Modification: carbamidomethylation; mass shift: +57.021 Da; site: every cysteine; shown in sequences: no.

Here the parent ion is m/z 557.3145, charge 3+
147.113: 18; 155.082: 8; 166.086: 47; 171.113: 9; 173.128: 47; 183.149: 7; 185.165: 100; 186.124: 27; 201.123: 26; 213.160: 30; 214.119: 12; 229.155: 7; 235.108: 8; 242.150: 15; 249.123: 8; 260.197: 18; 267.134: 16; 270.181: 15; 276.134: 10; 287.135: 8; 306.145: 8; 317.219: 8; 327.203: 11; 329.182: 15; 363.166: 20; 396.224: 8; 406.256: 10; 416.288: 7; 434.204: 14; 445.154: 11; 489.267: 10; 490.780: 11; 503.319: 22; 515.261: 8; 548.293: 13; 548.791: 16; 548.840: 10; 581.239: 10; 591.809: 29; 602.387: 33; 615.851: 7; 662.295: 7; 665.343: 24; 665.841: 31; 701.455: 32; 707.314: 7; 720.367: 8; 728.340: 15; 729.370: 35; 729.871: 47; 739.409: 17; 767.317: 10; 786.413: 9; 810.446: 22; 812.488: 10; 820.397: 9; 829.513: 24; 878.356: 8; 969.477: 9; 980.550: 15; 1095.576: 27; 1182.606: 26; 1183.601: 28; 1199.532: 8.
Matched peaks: 147.113 -> y1; 260.197 -> y2; 317.219 -> y3; 416.288 -> y4; 503.319 -> y5; 602.387 -> y6; 701.455 -> y7; 829.513 -> y8; 548.840 -> y11++; 214.119 -> b2; 327.203 -> b3; 728.340 -> b7; 969.477 -> b9; 812.488 -> y8-NH3; 406.256 -> y8-H2O++; 186.124 -> a2; 270.181 -> internal VGI; 396.224 -> internal PGIQ
Interpretation: NVLCSPGIQVVSVGIK
Match confidence: almost certain
Explained intensity: 25% | Backbone bonds with an ion: 12 of 15 | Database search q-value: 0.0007 | Source protein: Collagen alpha-1(VI) chain (COL6A1, P12109) | Protein's organism: Homo sapiens | Observed mass: 1668.922 Da | Residues whose order the peaks leave open: N1-V2, C4-S5, P6-G7

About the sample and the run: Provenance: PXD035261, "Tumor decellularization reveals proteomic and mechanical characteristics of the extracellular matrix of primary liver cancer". The sample analysed here came from Homo sapiens. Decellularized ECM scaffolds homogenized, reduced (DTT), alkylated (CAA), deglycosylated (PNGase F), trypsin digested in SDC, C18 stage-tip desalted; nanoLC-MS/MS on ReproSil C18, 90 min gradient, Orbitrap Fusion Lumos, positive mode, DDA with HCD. Proteins were digested with trypsin. The measurements used Orbitrap Fusion Lumos as the mass spectrometer and HCD for fragmentation.